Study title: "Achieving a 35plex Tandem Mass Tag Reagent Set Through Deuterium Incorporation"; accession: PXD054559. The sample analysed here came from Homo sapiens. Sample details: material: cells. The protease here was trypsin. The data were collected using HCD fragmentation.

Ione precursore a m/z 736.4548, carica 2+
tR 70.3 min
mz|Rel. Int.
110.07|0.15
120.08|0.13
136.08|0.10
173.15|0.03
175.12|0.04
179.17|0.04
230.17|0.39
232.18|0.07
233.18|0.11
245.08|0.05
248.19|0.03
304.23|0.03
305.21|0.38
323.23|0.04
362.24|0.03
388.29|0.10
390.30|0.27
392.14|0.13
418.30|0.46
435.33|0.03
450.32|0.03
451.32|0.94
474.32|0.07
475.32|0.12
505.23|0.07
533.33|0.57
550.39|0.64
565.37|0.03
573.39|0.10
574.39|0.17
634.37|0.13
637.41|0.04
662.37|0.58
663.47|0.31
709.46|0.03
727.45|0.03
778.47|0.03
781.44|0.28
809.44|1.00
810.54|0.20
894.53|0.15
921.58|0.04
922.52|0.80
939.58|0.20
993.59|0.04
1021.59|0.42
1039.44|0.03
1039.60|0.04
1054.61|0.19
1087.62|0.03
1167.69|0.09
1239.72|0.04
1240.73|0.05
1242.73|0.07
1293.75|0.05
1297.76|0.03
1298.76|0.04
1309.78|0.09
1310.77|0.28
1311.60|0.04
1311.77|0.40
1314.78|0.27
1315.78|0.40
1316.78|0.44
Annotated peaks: 809.44 = b4; 451.32 = y1; 922.52 = b5; 550.39 = y2; 662.37 = b3; 533.33 = b2; 418.30 = b1; 1021.59 = b6; 305.21 = tag ion; 663.47 = y3; 781.44 = a4; 390.30 = a1; 939.58 = y5; 810.54 = y4; 1054.61 = y6; 894.53 = a5; 120.08 = Imm-F; 392.14 = internal-DEF; 634.37 = a3; 505.23 = internal-DEFL; 245.08 = internal-DE; 993.59 = a6; 727.45 = precursor-H2O++
Potential peptides: {"[TMTpro]-LDEFLVK[TMTpro]": 0.60, "[TMTpro]-IDEFIVK[TMTpro]": 0.35}
These differ only by I and L, which have the same mass.
Measured neutral mass: 1470.895 Da